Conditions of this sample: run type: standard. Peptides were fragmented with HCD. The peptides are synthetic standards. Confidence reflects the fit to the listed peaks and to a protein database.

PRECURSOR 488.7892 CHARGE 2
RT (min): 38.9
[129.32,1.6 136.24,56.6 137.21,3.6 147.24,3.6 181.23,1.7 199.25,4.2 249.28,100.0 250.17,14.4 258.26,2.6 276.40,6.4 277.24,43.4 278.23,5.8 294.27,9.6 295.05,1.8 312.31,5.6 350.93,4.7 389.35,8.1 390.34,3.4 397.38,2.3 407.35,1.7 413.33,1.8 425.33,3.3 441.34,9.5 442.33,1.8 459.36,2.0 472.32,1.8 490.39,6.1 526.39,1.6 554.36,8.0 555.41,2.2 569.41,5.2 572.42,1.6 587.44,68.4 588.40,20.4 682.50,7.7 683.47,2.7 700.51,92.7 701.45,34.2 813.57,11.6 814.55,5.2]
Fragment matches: nothing assigned
Candidate: YILPTLEK (prob. 0.60)
Neutral mass: 975.564 Da